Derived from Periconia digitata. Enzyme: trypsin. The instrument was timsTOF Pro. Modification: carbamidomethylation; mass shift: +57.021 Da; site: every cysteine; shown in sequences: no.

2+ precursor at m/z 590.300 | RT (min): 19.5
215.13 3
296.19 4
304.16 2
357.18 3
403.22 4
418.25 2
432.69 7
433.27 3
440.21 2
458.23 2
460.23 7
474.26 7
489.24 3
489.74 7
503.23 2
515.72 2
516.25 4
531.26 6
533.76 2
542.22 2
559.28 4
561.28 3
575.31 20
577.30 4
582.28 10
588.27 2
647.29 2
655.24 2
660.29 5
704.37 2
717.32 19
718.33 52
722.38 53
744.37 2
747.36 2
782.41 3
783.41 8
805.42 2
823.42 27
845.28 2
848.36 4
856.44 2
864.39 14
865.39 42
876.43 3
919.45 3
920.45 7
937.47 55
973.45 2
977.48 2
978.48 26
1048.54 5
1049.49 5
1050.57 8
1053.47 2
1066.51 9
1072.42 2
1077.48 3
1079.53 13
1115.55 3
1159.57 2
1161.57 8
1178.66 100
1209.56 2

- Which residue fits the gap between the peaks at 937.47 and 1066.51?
  The separation is 129.04, consistent with glutamate (E) at residue mass 129.04.

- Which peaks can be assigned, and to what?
  304.16 is y2, 403.22 is y3, 474.26 is y4, 575.31 is y5, 722.38 is y6, 823.42 is y7, 937.47 is y8, 1066.51 is y9, 533.76 is y9++, 357.18 is b3, 458.23 is b4, 876.43 is b8, 704.37 is y6-H2O, 805.42 is y7-H2O, 919.45 is y8-H2O, 920.45 is y8-NH3, 460.23 is y8-H2O++, 1049.49 is y9-NH3, 440.21 is b4-H2O, 588.27 is b5-NH3, 215.13 is a2

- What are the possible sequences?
  LENTFTAVER, almost certain
Probably co-isolated: VTLFGENQNR, charge 2, m/z 589.30; its peaks: 531.26 is y4, 717.32 is y6, 864.39 is y7, 977.48 is y8